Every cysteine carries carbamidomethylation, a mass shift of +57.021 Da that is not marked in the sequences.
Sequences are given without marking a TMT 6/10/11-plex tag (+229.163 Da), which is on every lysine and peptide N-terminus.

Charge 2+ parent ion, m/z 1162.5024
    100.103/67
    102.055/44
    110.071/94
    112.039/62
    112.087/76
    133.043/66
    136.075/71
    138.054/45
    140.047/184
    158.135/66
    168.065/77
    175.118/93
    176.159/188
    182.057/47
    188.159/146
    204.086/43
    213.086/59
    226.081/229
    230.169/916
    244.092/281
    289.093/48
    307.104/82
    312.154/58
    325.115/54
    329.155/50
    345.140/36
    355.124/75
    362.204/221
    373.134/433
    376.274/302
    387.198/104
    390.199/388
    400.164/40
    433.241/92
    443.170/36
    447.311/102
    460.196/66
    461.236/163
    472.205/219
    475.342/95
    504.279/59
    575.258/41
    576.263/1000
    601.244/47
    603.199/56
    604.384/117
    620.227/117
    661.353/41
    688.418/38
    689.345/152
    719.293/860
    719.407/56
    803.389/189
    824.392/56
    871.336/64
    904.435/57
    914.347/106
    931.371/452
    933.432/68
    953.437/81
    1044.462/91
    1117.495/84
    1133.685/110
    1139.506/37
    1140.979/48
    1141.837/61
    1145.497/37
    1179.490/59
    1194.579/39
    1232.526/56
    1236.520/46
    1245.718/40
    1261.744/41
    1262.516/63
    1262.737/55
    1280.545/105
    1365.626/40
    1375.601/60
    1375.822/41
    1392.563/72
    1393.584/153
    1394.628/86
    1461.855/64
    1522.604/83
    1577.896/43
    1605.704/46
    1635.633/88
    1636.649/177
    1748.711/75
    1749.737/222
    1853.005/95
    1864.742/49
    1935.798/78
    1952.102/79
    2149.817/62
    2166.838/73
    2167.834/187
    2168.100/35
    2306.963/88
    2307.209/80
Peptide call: CADINECSTIPDVCMN[-17.0265]GR (0.70)
Identified fragments: y1 (175.118); y3 (329.155); y4 (460.196); y5 (620.227); y6 (719.293); y8 (931.371); y9 (1044.462); y10 (1145.497); y11 (1232.526); y12 (1392.563); b1 (390.199); b2 (461.236); b3 (576.263); b4 (689.345); b5 (803.389); b8 (1179.490); b9 (1280.545); b12 (1605.704); y4-NH3 (443.170); y5-NH3 (603.199); y8-NH3 (914.347); b10-H2O (1375.601); a1 (362.204); a2 (433.241); a4 (661.353); int PDV (312.154); int DINE (472.205); immonium E (102.055); immonium R-NH3 (112.087); immonium C(cam) (133.043); whole tag (230.169)

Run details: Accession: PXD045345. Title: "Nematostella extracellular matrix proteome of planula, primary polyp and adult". The sample is from Nematostella vectensis. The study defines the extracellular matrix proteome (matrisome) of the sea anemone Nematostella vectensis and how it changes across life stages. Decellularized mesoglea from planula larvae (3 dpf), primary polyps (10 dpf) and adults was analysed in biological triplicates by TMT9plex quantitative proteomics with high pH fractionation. Recorded for this sample: material: decellularized mesoglea (extracellular matrix). Digestion enzyme: trypsin. The measurements were made on Q Exactive.